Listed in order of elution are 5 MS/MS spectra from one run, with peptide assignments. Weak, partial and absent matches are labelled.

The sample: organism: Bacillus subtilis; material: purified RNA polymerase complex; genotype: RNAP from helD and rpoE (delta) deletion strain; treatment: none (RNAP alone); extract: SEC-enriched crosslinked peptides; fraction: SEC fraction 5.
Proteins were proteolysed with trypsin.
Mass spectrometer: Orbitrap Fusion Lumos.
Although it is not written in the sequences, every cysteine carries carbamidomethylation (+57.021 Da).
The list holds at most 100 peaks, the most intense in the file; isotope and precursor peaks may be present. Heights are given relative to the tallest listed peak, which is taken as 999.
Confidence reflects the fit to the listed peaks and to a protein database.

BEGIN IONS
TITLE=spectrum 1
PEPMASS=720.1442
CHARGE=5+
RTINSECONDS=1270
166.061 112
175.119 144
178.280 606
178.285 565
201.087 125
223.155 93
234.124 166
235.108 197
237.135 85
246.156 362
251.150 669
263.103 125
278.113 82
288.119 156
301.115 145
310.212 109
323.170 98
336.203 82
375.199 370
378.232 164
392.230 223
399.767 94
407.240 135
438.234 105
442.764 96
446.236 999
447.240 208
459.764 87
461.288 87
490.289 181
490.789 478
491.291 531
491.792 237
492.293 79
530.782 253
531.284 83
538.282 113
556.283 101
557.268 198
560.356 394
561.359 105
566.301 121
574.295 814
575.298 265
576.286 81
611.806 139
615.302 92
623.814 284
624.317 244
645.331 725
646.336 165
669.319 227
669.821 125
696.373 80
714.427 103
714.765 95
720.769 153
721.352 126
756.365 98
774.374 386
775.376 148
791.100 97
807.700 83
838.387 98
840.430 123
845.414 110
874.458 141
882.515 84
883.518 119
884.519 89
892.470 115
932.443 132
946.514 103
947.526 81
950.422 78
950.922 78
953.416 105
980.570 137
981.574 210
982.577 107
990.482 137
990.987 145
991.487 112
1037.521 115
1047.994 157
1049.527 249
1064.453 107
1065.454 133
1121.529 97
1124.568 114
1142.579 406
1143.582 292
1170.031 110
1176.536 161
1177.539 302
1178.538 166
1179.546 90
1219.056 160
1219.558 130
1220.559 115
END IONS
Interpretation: LHPLVCTAYNADFDGDQMAVHVPLSAEAQAEAR (firm, 99%)
Share of listed intensity explained: 57%
Backbone bonds with an ion: 18 of 32
Fragment ions:
| m/z | ion |
|---|---|
| 175.119 | y1 |
| 246.156 | y2 |
| 375.199 | y3 |
| 446.236 | y4 |
| 574.295 | y5 |
| 645.331 | y6 |
| 323.170 | y6^2 |
| 774.374 | y7 |
| 845.414 | y8 |
| 932.443 | y9 |
| 1142.579 | y11 |
| 840.430 | y16^2 |
| 990.482 | y19^2 |
| 1047.994 | y20^2 |
| 1121.529 | y21^2 |
| 251.150 | b2 |
| 461.288 | b4 |
| 560.356 | b5 |
| 892.470 | b8 |
| 556.283 | y5-H2O |
| 557.268 | y5-NH3 |
| 756.365 | y7-H2O |
| 1124.568 | y11-H2O |
| 874.458 | b8-H2O |
| 1037.521 | b9-H2O |
| 576.286 | b10-H2O^2 |
| 611.806 | b11-H2O^2 |
| 669.319 | b12-H2O^2 |
| 950.422 | b17-H2O^2 |
| 1219.056 | b22-H2O^2 |
| 223.155 | a2 |
| 201.087 | int AE |
| 235.108 | int AY |
| 237.135 | int VH |
| 263.103 | int DF |
| 278.113 | int YN |
| 288.119 | int SAE |
| 301.115 | int NAD |
| 310.212 | int PLV |
| 336.203 | int VHV |
| 407.240 | int AVHV |
| 447.240 | y4 iso1 |
| 561.359 | b5 iso1 |
| 575.298 | y5 iso1 |
| 646.336 | y6 iso1 |
| 669.821 | b12-H2O^2 iso1 |
| 775.376 | y7 iso1 |
| 950.922 | b17-H2O^2 iso1 |
| 990.987 | y19^2 iso1 |
| 991.487 | y19^2 iso2 |
| 1143.582 | y11 iso1 |
| 1219.558 | b22-H2O^2 iso1 |

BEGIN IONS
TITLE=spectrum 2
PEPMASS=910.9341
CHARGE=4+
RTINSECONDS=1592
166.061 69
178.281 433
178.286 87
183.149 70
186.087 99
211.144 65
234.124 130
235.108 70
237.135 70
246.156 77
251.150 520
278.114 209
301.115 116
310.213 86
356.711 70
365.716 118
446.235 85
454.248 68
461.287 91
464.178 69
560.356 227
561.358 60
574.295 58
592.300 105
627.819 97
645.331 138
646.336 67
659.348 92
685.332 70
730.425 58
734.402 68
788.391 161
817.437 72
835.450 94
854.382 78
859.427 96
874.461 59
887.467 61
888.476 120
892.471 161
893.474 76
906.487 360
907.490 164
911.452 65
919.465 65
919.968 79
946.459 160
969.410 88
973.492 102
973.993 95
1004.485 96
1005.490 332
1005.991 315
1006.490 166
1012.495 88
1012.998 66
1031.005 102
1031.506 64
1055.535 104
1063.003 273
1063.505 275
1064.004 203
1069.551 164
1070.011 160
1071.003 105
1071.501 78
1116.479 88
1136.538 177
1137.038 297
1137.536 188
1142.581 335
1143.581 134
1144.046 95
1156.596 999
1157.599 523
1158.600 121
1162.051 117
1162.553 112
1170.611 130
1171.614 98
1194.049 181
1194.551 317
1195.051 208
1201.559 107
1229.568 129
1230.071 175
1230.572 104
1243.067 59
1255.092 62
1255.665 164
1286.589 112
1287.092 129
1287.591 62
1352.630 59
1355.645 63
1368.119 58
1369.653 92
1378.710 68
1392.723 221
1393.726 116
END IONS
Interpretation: LHPLVCTAYNADFDGDQMAVHVPLSVEAQAESR (good, 90%)
Share of listed intensity explained: 12%
Backbone bonds with an ion: 8 of 32
Fragment ions:
| m/z | ion |
|---|---|
| 1012.495 | y19^2 |
| 1070.011 | y20^2 |
| 251.150 | b2 |
| 461.287 | b4 |
| 560.356 | b5 |
| 892.471 | b8 |
| 1055.535 | b9 |
| 1355.645 | b12 |
| 874.461 | b8-H2O |
| 561.358 | b5 iso1 |
| 893.474 | b8 iso1 |
| 1012.998 | y19^2 iso1 |

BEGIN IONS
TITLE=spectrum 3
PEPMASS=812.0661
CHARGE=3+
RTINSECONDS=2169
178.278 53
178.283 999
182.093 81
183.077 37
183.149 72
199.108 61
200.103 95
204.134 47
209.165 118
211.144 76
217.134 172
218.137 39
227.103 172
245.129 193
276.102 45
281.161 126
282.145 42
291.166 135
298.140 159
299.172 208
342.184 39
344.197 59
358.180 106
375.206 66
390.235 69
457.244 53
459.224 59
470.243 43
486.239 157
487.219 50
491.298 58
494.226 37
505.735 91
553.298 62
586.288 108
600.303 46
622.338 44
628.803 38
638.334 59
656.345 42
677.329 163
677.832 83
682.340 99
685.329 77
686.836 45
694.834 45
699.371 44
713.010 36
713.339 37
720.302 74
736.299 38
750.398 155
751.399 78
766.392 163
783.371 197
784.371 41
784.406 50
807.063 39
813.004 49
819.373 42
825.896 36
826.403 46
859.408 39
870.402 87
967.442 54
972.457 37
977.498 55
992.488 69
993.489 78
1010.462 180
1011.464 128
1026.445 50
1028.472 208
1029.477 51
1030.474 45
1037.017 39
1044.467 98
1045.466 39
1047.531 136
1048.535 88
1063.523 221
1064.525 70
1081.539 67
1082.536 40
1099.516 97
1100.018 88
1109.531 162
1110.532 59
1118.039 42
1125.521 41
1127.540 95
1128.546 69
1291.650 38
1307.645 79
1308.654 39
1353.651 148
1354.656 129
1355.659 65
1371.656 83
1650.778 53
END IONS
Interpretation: QAVPLM[+15.9949]QPESPIVGTGMEYVSGK (tentative, 55%); alternatively QAVPLM[+15.9949]QPEAP[+15.9949]IVGTGMEYVSGK (speculative, 30%); alternatively QAVPLM[+15.9949]QPEAPIVGTGM[+15.9949]EYVSGK (speculative, 5%)
Fragment ions, taking the likeliest candidate:
| m/z | ion |
|---|---|
| 204.134 | y2 |
| 291.166 | y3 |
| 390.235 | y4 |
| 553.298 | y5 |
| 682.340 | y6 |
| 870.402 | y8 |
| 1028.472 | y10 |
| 1127.540 | y11 |
| 200.103 | b2 |
| 299.172 | b3 |
| 656.345 | b6 |
| 784.406 | b7 |
| 1010.462 | y10-H2O |
| 505.735 | y10-H2O^2 |
| 1109.531 | y11-H2O |
| 182.093 | b2-H2O |
| 183.077 | b2-NH3 |
| 281.161 | b3-H2O |
| 282.145 | b3-NH3 |
| 491.298 | b5-H2O |
| 638.334 | b6-H2O |
| 766.392 | b7-H2O |
| 992.488 | b9-H2O |
| 358.180 | int PLM[+15.9949] |
| 486.239 | int PLM[+15.9949]Q |
| 993.489 | b9-H2O iso1 |
| 1011.464 | y10-H2O iso1 |
| 1029.477 | y10 iso1 |
| 1030.474 | y10 iso2 |
| 1110.532 | y11-H2O iso1 |
| 1128.546 | y11 iso1 |

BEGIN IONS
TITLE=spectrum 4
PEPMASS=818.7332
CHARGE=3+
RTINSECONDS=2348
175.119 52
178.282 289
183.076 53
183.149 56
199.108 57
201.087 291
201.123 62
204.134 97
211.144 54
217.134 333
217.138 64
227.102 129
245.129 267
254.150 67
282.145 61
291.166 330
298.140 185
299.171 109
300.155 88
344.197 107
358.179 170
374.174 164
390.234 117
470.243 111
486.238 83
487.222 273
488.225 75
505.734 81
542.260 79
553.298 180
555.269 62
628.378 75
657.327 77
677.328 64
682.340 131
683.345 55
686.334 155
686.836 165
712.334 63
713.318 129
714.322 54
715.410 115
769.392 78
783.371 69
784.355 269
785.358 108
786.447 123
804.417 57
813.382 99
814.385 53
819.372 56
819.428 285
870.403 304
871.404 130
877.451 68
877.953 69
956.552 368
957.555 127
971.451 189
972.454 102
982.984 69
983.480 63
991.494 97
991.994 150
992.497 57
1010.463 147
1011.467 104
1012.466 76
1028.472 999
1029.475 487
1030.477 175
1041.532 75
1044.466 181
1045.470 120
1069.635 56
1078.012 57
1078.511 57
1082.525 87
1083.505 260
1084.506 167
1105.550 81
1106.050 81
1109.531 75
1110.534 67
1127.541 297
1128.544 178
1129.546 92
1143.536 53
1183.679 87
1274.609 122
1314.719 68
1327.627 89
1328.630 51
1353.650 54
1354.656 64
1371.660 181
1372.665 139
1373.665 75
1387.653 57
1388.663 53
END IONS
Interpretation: QAVPLM[+15.9949]NPESPFVGTGMEHVAAR (good, 90%)
Share of listed intensity explained: 43%
Backbone bonds with an ion: 9 of 22
Fragment ions:
| m/z | ion |
|---|---|
| 175.119 | y1 |
| 813.382 | y7 |
| 870.403 | y8 |
| 971.451 | y9 |
| 486.238 | y9^2 |
| 1028.472 | y10 |
| 1127.541 | y11 |
| 1274.609 | y12 |
| 1371.660 | y13 |
| 686.334 | y13^2 |
| 299.171 | b3 |
| 1083.505 | b10 |
| 1327.627 | b12 |
| 1010.463 | y10-H2O |
| 505.734 | y10-H2O^2 |
| 1109.531 | y11-H2O |
| 555.269 | y11-H2O^2 |
| 1353.650 | y13-H2O |
| 1354.656 | y13-NH3 |
| 677.328 | y13-H2O^2 |
| 183.076 | b2-NH3 |
| 282.145 | b3-NH3 |
| 686.836 | y13^2 iso1 |
| 814.385 | y7 iso1 |
| 871.404 | y8 iso1 |
| 972.454 | y9 iso1 |
| 1011.467 | y10-H2O iso1 |
| 1012.466 | y10-H2O iso2 |
| 1029.475 | y10 iso1 |
| 1030.477 | y10 iso2 |
| 1084.506 | b10 iso1 |
| 1110.534 | y11-H2O iso1 |
| 1128.544 | y11 iso1 |
| 1129.546 | y11 iso2 |
| 1328.630 | b12 iso1 |
| 1372.665 | y13 iso1 |
| 1373.665 | y13 iso2 |

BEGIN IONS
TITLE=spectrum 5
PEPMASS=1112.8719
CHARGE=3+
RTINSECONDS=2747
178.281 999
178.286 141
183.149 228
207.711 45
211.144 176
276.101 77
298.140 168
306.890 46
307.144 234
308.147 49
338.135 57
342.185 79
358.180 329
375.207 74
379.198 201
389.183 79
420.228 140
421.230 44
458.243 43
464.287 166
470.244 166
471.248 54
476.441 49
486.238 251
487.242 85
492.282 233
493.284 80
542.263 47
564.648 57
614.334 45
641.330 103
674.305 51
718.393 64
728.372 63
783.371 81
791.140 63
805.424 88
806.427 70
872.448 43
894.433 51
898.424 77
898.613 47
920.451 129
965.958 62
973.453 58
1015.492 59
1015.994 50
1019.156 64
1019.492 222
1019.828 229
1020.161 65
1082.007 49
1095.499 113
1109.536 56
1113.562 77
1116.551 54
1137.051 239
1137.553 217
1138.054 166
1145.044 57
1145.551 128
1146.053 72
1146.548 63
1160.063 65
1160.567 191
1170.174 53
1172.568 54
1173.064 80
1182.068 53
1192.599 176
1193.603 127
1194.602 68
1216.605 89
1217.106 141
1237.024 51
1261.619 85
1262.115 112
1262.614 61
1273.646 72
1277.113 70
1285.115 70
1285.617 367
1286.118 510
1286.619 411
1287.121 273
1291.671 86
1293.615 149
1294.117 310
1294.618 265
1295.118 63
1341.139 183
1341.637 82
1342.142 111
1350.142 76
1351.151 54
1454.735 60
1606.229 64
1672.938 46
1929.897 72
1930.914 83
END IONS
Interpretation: [-17.0265]-QAVPLM[+15.9949]QPEAPFVGTGMEYVSGKDSGAAVICK (good, 85%); alternatively [-17.0265]-QAVPLMQPEAPFVGTGM[+15.9949]EYVSGKDSGAAVICK (speculative, 5%)
Share of listed intensity explained: 54%
Backbone bonds with an ion: 15 of 31
Fragment ions, taking the likeliest candidate:
| m/z | ion |
|---|---|
| 307.144 | y2 |
| 420.228 | y3 |
| 718.393 | y7 |
| 805.424 | y8 |
| 920.451 | y9 |
| 1192.599 | y12 |
| 1291.671 | y13 |
| 1454.735 | y14 |
| 1929.897 | y19 |
| 1137.051 | y22^2 |
| 1172.568 | y23^2 |
| 1285.617 | y25^2 |
| 1019.156 | y29^3 |
| 379.198 | b4 |
| 492.282 | b5 |
| 1273.646 | y13-H2O |
| 1277.113 | y25-NH3^2 |
| 1341.139 | y26-NH3^2 |
| 464.287 | a5 |
| 298.140 | int PEA |
| 358.180 | int PLM[+15.9949] |
| 389.183 | int LM[+15.9949]Q |
| 486.238 | int PLM[+15.9949]Q |
| 542.263 | int PEAPF |
| 641.330 | int PEAPFV |
| 308.147 | y2 iso1 |
| 421.230 | y3 iso1 |
| 487.242 | int PLM[+15.9949]Q iso1 |
| 493.284 | b5 iso1 |
| 806.427 | y8 iso1 |
| 1019.492 | y29^3 iso1 |
| 1019.828 | y29^3 iso2 |
| 1020.161 | y29^3 iso3 |
| 1137.553 | y22^2 iso1 |
| 1138.054 | y22^2 iso2 |
| 1173.064 | y23^2 iso1 |
| 1193.603 | y12 iso1 |
| 1194.602 | y12 iso2 |
| 1286.118 | y25^2 iso1 |
| 1286.619 | y25^2 iso2 |
| 1287.121 | y25^2 iso3 |
| 1341.637 | y26-NH3^2 iso1 |
| 1342.142 | y26-NH3^2 iso2 |
| 1930.914 | y19 iso1 |